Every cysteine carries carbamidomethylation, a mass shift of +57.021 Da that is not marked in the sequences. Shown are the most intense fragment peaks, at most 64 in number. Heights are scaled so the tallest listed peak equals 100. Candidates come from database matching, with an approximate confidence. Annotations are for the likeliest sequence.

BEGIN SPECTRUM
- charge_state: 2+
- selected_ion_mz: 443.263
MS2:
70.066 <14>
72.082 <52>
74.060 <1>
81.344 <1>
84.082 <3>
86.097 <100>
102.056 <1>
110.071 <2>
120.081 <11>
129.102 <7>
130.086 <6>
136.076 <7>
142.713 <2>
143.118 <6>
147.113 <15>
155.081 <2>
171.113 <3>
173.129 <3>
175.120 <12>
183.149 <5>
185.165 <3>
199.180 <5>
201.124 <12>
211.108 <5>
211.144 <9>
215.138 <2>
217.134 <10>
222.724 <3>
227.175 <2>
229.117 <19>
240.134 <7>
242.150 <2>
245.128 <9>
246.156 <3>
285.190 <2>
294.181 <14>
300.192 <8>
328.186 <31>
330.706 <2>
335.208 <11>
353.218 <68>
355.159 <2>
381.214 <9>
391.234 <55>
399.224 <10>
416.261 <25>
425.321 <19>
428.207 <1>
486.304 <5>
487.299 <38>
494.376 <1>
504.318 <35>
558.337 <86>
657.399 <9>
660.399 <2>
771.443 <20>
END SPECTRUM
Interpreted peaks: 175.120 -> y1 | 246.156 -> y2 | 416.261 -> y4 | 487.299 -> y5 | 558.337 -> y6 | 657.399 -> y7 | 229.117 -> b2 | 328.186 -> b3 | 399.224 -> b4 | 211.108 -> b2-H2O | 381.214 -> b4-H2O | 201.124 -> a2 | 300.192 -> a3 | 143.118 -> VA-CO internal | 171.113 -> VA internal | 242.150 -> VAA internal | 72.082 -> imm. V | 86.097 -> imm. L/I
ID: [+27.9949]-SLVAAGLAR, 75%; alternatively S[+27.9949]LVAAGLAR, 10%
The doubt is over which residue is modified.
Protein's organism: Sordaria macrospora

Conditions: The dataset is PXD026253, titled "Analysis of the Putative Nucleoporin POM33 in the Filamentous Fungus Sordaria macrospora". Organism(s): Sordaria macrospora. Mycelium grown 3 d in liquid BMM; anti-TagRFP-T immunoprecipitation on Protein G Dynabeads; SDS-PAGE, lanes cut into 4 pieces, tryptic in-gel digestion, C18 StageTips; nanoLC C18 94 min gradient, Q Exactive HF, top10 HCD DDA; MaxQuant LFQ. Peptides were produced with trypsin as the protease. MS instrument: Q Exactive HF. The peak lists were processed by MaxQuant, which moves fragments of known charge to their 1+ m/z.